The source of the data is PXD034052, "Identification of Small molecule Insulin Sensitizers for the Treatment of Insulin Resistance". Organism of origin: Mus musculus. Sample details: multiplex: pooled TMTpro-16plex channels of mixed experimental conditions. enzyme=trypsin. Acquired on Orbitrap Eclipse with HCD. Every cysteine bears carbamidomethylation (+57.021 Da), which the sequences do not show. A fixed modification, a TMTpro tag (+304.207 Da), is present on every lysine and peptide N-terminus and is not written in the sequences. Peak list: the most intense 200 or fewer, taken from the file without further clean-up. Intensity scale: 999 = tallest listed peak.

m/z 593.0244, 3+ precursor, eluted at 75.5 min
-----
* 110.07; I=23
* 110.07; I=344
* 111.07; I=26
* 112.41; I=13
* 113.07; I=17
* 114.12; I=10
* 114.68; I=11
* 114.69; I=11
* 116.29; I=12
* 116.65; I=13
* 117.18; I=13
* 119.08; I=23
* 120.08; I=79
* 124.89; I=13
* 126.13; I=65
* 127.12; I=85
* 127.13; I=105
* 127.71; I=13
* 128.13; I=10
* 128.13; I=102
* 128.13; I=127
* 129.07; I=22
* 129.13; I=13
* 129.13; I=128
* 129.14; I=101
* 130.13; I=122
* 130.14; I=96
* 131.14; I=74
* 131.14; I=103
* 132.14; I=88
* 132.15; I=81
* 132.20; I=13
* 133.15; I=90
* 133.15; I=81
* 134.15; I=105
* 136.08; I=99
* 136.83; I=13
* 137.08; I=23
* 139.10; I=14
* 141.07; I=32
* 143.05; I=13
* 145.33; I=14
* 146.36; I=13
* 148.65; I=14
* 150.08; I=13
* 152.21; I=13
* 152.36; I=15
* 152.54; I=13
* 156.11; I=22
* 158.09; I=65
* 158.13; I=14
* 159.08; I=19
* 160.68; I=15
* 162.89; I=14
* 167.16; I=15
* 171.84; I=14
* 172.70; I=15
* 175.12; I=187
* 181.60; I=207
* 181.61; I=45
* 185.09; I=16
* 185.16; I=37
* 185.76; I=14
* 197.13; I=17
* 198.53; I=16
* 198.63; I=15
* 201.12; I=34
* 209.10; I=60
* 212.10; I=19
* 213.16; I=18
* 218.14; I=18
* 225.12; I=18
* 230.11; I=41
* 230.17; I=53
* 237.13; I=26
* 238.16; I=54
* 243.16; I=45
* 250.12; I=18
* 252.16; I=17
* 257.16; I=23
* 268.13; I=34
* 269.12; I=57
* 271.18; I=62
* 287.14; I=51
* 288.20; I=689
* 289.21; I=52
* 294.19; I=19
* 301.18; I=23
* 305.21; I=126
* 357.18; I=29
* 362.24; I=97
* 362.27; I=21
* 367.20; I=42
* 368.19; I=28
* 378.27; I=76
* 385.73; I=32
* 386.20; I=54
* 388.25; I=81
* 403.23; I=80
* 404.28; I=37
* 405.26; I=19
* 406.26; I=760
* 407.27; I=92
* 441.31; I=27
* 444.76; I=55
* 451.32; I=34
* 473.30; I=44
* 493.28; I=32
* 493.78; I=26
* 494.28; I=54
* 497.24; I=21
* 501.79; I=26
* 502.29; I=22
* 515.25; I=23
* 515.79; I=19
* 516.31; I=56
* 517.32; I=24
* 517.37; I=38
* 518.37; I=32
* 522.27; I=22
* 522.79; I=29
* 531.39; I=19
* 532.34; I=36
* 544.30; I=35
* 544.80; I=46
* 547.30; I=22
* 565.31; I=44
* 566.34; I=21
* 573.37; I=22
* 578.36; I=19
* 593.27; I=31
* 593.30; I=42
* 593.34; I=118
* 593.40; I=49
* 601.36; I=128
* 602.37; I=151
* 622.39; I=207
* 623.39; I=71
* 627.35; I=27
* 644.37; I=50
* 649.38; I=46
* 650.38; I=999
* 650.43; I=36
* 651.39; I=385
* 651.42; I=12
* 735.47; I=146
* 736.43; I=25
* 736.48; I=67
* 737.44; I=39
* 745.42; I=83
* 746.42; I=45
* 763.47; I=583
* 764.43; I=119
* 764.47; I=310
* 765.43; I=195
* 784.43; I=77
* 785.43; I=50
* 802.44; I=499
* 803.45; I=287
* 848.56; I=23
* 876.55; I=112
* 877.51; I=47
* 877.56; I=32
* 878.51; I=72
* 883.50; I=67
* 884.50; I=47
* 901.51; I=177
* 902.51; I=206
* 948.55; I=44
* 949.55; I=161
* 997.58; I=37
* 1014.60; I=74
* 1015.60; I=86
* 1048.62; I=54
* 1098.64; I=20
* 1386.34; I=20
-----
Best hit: TPFLLVGTQIDLR [99%]
Chemical formula: C76[13C]7H138N18[15N]2O22; Share of listed intensity explained: 66%; Backbone bonds with an ion: 11 of 12; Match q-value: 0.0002; Measured neutral mass: 1776.051 Da; Stretches of unproven order: P2-F3
Peaks accounted for: y1 175.12 | y2 288.20 | y3 403.23 | y4 516.31 | y5 644.37 | y6 745.42 | y7 802.44 | y8 901.51 | y9 1014.60 | b1 406.26 | b3 650.38 | b4 763.47 | b5 876.55 | y1-NH3 158.09 | y2-NH3 271.18 | y3-NH3 386.20 | y5-NH3 627.35 | y7-H2O 784.43 | y8-H2O 883.50 | a1 378.27 | a3 622.39 | a4 735.47 | a5 848.56 | internal GT-H2O 141.07 | internal GT 159.08 | internal LV-CO 185.16 | internal TQ-H2O 212.10 | internal LV 213.16 | internal TQ 230.11 | internal GTQ-H2O 269.12 | internal GTQ 287.14 | internal QID 357.18 | immonium F 120.08 | tag ion 305.21 | tag reporter 126.13 | tag reporter 127.12 | tag reporter 127.13 | tag reporter 128.13 | tag reporter 128.13 | tag reporter 128.13 | tag reporter 129.13 | tag reporter 129.13 | tag reporter 129.14 | tag reporter 130.13 | tag reporter 130.14 | tag reporter 131.14 | tag reporter 131.14 | tag reporter 132.14 | tag reporter 132.15 | tag reporter 133.15 | tag reporter 133.15 | tag reporter 134.15 | y2 13C 289.21 | b1 13C 407.27 | y4 13C 517.32 | a3 13C 623.39 | b3 13C 651.39 | a4 13C 736.48 | y6 13C 746.42 | b4 13C 764.47 | y7-H2O 13C 785.43 | y7 13C 803.45 | b5 13C 877.56 | y8-H2O 13C 884.50 | y9 13C 1015.60